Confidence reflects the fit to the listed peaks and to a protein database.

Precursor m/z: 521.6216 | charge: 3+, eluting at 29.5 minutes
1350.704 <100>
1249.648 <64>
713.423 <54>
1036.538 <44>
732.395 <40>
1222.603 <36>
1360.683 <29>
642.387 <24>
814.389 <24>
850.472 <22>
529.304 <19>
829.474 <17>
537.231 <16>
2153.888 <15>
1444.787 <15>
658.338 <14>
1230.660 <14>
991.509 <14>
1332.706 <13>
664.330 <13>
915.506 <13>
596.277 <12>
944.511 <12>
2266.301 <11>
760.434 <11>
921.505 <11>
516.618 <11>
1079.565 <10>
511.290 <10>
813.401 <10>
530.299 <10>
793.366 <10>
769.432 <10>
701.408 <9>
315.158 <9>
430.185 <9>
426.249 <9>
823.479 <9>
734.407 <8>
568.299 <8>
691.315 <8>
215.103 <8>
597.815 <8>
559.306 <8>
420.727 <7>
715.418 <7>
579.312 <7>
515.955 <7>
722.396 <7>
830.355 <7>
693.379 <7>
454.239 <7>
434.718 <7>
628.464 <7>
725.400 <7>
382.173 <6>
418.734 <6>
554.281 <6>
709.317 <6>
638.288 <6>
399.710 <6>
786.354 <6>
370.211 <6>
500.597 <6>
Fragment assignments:
| m/z | ion |
|---|---|
| 1350.704 | y13 |
| 1249.648 | y12 |
| 713.423 | y6 |
| 1036.538 | y9 |
| 732.395 | y14^2+ |
| 642.387 | y5 |
| 529.304 | y4 |
| 511.290 | y4-H2O |
| 559.306 | y10-H2O^2+ |
Sequence: VLTGGVDAHALERPK (confidence 0.99)
Formula: C68H115N21O21; Mass error: -9.4 ppm; Cleavages seen: 7 of 14; Measured neutral mass: 1561.843 Da

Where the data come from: Proteins were proteolysed with trypsin. Source instrument: timsTOF Pro.